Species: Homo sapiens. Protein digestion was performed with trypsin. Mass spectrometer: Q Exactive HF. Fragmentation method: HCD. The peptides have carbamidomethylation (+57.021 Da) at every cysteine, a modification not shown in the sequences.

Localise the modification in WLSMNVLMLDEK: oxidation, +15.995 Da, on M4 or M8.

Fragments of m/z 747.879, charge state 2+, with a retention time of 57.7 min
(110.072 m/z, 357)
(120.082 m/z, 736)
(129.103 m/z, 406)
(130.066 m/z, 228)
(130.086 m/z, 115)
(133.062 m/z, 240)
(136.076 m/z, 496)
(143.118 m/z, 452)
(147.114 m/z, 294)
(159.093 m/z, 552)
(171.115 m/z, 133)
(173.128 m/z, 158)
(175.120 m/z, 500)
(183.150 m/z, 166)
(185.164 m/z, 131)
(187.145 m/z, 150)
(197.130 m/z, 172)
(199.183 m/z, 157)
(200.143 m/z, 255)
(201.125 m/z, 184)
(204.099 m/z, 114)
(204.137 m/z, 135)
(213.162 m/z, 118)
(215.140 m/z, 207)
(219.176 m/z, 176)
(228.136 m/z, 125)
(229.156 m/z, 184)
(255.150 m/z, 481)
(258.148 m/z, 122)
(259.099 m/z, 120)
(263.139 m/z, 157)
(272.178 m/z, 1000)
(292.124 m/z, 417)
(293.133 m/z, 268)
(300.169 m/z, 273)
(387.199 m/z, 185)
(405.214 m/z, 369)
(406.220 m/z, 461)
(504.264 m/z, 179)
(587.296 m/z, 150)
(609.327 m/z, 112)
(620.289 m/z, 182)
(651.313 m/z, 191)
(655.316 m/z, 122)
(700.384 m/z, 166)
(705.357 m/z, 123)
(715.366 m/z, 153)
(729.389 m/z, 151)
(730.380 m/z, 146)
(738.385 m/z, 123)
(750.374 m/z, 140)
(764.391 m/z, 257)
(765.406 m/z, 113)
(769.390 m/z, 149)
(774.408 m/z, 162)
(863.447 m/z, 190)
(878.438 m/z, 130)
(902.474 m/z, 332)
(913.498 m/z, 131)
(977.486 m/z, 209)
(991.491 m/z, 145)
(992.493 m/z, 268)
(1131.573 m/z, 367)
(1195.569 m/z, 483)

What is seen for y5 at 651.313, y6 at 764.391 and y8 at 977.486 fits M8 and does not fit M4. The modification is located at M8, i.e. WLSMNVLM[Oxidation]LDEK.

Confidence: 99%
Explained peaks: 129.103: y1-H2O, 130.086: y1-NH3, 147.114: y1, 159.093: W immonium, 258.148: y2-H2O, 272.178: a2, 300.169: b2, 387.199: b3, 504.264: y4, 651.313: y5, 700.384: y6-CH4SO, 764.391: y6, 863.447: y7, 913.498: y8-CH4SO, 977.486: y8, 991.491: b8, 1131.573: y10-CH4SO, 1195.569: y10